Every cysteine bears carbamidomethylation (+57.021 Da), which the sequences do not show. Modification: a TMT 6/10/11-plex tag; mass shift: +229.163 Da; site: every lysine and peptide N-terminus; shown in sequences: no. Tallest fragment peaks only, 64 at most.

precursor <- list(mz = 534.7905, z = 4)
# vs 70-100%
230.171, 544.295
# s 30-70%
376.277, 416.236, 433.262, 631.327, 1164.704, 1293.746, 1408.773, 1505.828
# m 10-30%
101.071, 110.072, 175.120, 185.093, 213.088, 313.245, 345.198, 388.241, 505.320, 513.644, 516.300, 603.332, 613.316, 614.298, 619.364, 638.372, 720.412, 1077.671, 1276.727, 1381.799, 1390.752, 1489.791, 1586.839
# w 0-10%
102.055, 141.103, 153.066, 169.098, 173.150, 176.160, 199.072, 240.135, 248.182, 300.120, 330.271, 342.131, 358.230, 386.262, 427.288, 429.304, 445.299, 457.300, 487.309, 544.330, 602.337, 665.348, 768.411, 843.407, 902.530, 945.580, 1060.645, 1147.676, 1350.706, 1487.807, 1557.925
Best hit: DAQSPDESKTNEK (confidence 99%)
Calculated monoisotopic mass: 2135.1315 Da | Precursor error: +0.7 ppm | Share of listed intensity explained: 75% | Protein: Sister chromatid cohesion protein PDS5 homolog A (PDS5A, Q29RF7) | Taxon: Homo sapiens | Order taken from the database: none
Peak identities:
- 101.071: imm. Q
- 102.055: imm. E
- 185.093: int(SP)
- 213.088: int(PD)
- 230.171: cleaved tag
- 300.120: int(SPD)
- 342.131: int(PDE)
- 345.198: b1
- 376.277: y1
- 388.241: a2
- 416.236: b2
- 427.288: int(SK-18)
- 445.299: int(SK)
- 487.309: y2-18
- 505.320: y2
- 516.300: a3
- 544.295: b3
- 602.337: y3-17
- 603.332: a4
- 613.316: b4-18
- 614.298: b4-17
- 619.364: y3
- 631.327: b4
- 638.372: y7-18^2+
- 720.412: y4
- 843.407: b6
- 1060.645: y5-17
- 1077.671: y5
- 1147.676: y6-17
- 1164.704: y6
- 1276.727: y7-17
- 1293.746: y7
- 1390.752: y8-18
- 1408.773: y8
- 1487.807: y9-18
- 1505.828: y9

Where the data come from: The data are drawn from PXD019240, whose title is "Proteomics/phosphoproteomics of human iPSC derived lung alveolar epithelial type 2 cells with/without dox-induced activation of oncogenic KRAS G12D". The sample is from Homo sapiens. The protease here was trypsin. Instrument for these spectra: Q Exactive HF-X. These are deconvoluted peaks, so an ion of higher charge, the precursor included, can appear at its 1+ m/z.